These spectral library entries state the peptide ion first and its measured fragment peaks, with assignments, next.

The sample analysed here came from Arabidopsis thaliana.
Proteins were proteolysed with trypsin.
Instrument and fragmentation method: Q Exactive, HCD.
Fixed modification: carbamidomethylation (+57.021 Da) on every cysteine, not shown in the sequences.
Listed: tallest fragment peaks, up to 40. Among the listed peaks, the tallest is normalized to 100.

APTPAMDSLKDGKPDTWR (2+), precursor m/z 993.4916
m/z 147.113 (10)
m/z 160.043 (12)
m/z 169.097 (18) b2
m/z 175.119 (10) y1
m/z 178.053 (47)
m/z 192.999 (23)
m/z 210.025 (91)
m/z 253.093 (11)
m/z 262.140 (26)
m/z 270.145 (11) b3
m/z 377.166 (12)
m/z 415.165 (14) internal PAMD
m/z 462.246 (37) y3
m/z 487.269 (15)
m/z 607.222 (11)
m/z 674.327 (29) y5
m/z 774.876 (9) y13^2
m/z 850.411 (11) y15-17^2
m/z 858.923 (75) y15^2
m/z 859.433 (100) y7
m/z 898.382 (11)
m/z 909.435 (10) y16^2
m/z 909.950 (12)
m/z 915.461 (9)
m/z 954.717 (10)
m/z 974.456 (22) y8
m/z 984.483 (17) parent-18^2
m/z 1102.575 (23) y9
m/z 1103.558 (11)
m/z 1111.575 (10)
m/z 1115.552 (11)
m/z 1116.557 (13)
m/z 1127.531 (14) b11
m/z 1299.671 (43)
m/z 1302.666 (25) y11
m/z 1303.691 (12)
m/z 1417.710 (13) y12
m/z 1524.743 (8) b15
m/z 1548.756 (10) y13
m/z 1716.831 (20) y15
Conf.: high, 99%

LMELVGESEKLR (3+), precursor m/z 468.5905
m/z 102.055 (9) imm E
m/z 103.022 (11)
m/z 104.053 (12) imm M
m/z 110.072 (12)
m/z 120.081 (20)
m/z 124.112 (12)
m/z 129.102 (54)
m/z 130.087 (17)
m/z 134.993 (16)
m/z 136.076 (34)
m/z 147.113 (16)
m/z 159.077 (11)
m/z 169.134 (100)
m/z 173.129 (33)
m/z 175.119 (22) y1
m/z 178.053 (36)
m/z 185.166 (15)
m/z 187.144 (9)
m/z 197.129 (13)
m/z 201.124 (12)
m/z 210.025 (23)
m/z 215.139 (39)
m/z 217.137 (54) a2
m/z 233.095 (13)
m/z 243.134 (19)
m/z 245.132 (12) b2
m/z 261.091 (28)
m/z 374.174 (14) b3
m/z 409.722 (23) y7^2
m/z 416.298 (9) y3
m/z 450.065 (41)
m/z 451.059 (10)
m/z 459.256 (24) y8^2
m/z 571.315 (18) y10-18^2
m/z 632.373 (30) y5
m/z 709.328 (10)
m/z 761.417 (10) y6
m/z 818.437 (86) y7
m/z 917.503 (38) y8
m/z 1030.596 (9) y9
Conf.: high, 99%

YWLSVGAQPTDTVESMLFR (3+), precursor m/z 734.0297
m/z 155.070 (20)
m/z 159.092 (14) imm W
m/z 167.019 (5)
m/z 171.113 (6)
m/z 173.081 (5)
m/z 175.119 (9) y1
m/z 176.020 (4)
m/z 178.053 (38)
m/z 191.082 (18)
m/z 192.999 (5)
m/z 201.123 (7) internal LS
m/z 203.019 (6)
m/z 210.025 (100)
m/z 212.021 (7)
m/z 212.041 (4)
m/z 314.135 (7) internal PTD
m/z 315.168 (7) internal SVGA
m/z 322.154 (19) a2
m/z 322.186 (6) y2
m/z 350.149 (32) b2
m/z 355.016 (9)
m/z 365.503 (4)
m/z 365.538 (15)
m/z 397.172 (4)
m/z 415.184 (5) internal PTDT
m/z 435.272 (6) y3
m/z 648.317 (5) y11^2
m/z 653.343 (23) y5
m/z 707.360 (4)
m/z 764.373 (7) y6-18
m/z 782.385 (49) y6
m/z 881.450 (18) y7
m/z 982.499 (21) y8
m/z 1079.528 (5)
m/z 1097.532 (23) y9
m/z 1198.577 (9) y10
m/z 1199.577 (9) y10 isotope
m/z 1277.618 (18) y11-18
m/z 1295.628 (31) y11
m/z 2251.507 (4)
Conf.: high, 99%

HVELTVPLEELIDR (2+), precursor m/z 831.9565
m/z 120.081 (5)
m/z 129.103 (15)
m/z 134.993 (5)
m/z 136.076 (3)
m/z 155.070 (3)
m/z 160.043 (9)
m/z 164.118 (5)
m/z 175.119 (14) y1
m/z 176.020 (7)
m/z 178.054 (63)
m/z 183.150 (4) internal PL-28
m/z 194.031 (4)
m/z 209.140 (36) a2
m/z 210.026 (100)
m/z 211.144 (5) internal PL
m/z 212.021 (8)
m/z 212.041 (4)
m/z 229.119 (4) internal VE
m/z 237.135 (34) b2
m/z 241.998 (4)
m/z 262.057 (5)
m/z 348.167 (18) b3-18
m/z 366.176 (10) b3
m/z 469.059 (4)
m/z 479.264 (6) b4
m/z 562.301 (11) b5-18
m/z 580.308 (6) b5
m/z 645.356 (6) y5
m/z 661.369 (8) b6-18
m/z 679.372 (6) b6
m/z 930.502 (3)
m/z 984.536 (46) y8
m/z 1058.546 (4)
m/z 1083.607 (11) y9
m/z 1184.652 (22) y10
m/z 1297.739 (15) y11
m/z 1408.746 (7)
m/z 1426.780 (48) y12
m/z 1525.848 (9) y13
m/z 1526.871 (4)
Conf.: high, 99%